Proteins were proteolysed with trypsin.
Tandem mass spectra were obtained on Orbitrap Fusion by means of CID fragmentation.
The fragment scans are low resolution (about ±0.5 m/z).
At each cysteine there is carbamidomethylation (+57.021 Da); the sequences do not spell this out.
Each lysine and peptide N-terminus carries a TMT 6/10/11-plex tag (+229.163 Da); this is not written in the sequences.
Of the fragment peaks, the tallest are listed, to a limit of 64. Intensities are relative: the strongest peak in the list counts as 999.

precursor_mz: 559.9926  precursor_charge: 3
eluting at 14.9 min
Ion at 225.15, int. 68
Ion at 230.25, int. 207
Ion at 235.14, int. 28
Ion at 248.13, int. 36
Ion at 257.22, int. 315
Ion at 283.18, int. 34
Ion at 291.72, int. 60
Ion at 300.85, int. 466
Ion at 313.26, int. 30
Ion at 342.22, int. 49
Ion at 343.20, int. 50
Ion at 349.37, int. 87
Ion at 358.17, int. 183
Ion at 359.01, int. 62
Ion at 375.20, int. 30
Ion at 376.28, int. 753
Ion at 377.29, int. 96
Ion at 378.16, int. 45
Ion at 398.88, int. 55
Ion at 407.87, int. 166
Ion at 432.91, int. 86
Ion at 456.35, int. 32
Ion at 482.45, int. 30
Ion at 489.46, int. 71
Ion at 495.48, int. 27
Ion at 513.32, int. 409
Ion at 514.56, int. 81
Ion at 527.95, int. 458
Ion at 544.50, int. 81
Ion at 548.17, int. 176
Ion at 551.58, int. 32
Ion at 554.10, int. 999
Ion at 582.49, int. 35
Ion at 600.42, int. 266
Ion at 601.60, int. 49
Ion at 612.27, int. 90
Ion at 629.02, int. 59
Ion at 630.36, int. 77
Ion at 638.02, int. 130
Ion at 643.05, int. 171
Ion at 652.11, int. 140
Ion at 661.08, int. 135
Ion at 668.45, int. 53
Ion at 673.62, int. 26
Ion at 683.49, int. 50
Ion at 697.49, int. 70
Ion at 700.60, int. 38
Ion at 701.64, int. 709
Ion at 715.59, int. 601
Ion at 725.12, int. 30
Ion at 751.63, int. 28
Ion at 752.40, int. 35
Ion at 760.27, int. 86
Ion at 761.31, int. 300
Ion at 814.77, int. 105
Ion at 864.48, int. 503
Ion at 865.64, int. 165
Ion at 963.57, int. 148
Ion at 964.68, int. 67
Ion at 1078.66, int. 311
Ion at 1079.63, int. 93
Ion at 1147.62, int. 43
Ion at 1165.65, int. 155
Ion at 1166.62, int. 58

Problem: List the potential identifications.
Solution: LLSSAYVDSHK
Confidence: 0.99
Next best: nothing close

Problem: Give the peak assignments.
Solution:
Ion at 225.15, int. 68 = ?
Ion at 230.25, int. 207 = ?
Ion at 235.14, int. 28 = ?
Ion at 248.13, int. 36 = ?
Ion at 257.22, int. 315 = y2^2
Ion at 283.18, int. 34 = ?
Ion at 291.72, int. 60 = ?
Ion at 300.85, int. 466 = y3^2
Ion at 313.26, int. 30 = ?
Ion at 342.22, int. 49 = b5-H2O^2
Ion at 343.20, int. 50 = b1
Ion at 349.37, int. 87 = ?
Ion at 358.17, int. 183 = y4^2 or y1-H2O
Ion at 359.01, int. 62 = ?
Ion at 375.20, int. 30 = ?
Ion at 376.28, int. 753 = y1
Ion at 377.29, int. 96 = y1 13C
Ion at 378.16, int. 45 = ?
Ion at 398.88, int. 55 = y5-H2O^2
Ion at 407.87, int. 166 = y5^2
Ion at 432.91, int. 86 = b6^2
Ion at 456.35, int. 32 = b2
Ion at 482.45, int. 30 = b7^2
Ion at 489.46, int. 71 = y6^2
Ion at 495.48, int. 27 = ?
Ion at 513.32, int. 409 = y2
Ion at 514.56, int. 81 = ?
Ion at 527.95, int. 458 = ?
Ion at 544.50, int. 81 = ?
Ion at 548.17, int. 176 = ?
Ion at 551.58, int. 32 = ?
Ion at 554.10, int. 999 = precursor-H2O^3
Ion at 582.49, int. 35 = ?
Ion at 600.42, int. 266 = y3
Ion at 601.60, int. 49 = y3 13C
Ion at 612.27, int. 90 = y9^2
Ion at 629.02, int. 59 = ?
Ion at 630.36, int. 77 = b4
Ion at 638.02, int. 130 = ?
Ion at 643.05, int. 171 = b10-H2O^2
Ion at 652.11, int. 140 = b10^2
Ion at 661.08, int. 135 = ?
Ion at 668.45, int. 53 = y10^2
Ion at 673.62, int. 26 = ?
Ion at 683.49, int. 50 = b5-H2O
Ion at 697.49, int. 70 = y4-H2O
Ion at 700.60, int. 38 = ?
Ion at 701.64, int. 709 = ?
Ion at 715.59, int. 601 = y4
Ion at 725.12, int. 30 = ?
Ion at 751.63, int. 28 = ?
Ion at 752.40, int. 35 = ?
Ion at 760.27, int. 86 = ?
Ion at 761.31, int. 300 = ?
Ion at 814.77, int. 105 = ?
Ion at 864.48, int. 503 = b6
Ion at 865.64, int. 165 = b6 13C
Ion at 963.57, int. 148 = b7
Ion at 964.68, int. 67 = b7 13C
Ion at 1078.66, int. 311 = b8
Ion at 1079.63, int. 93 = b8 13C
Ion at 1147.62, int. 43 = b9-H2O
Ion at 1165.65, int. 155 = b9
Ion at 1166.62, int. 58 = b9 13C

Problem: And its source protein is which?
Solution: Small ribosomal subunit protein mS27 (MRPS27, Q92552), residues 29 to 39.

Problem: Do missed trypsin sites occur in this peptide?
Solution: No, none.

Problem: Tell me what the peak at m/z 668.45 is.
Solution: The peak at m/z 668.45 comes from y10^2, that is, the last 10 residues (LSSAYVDSHK), charge 2+.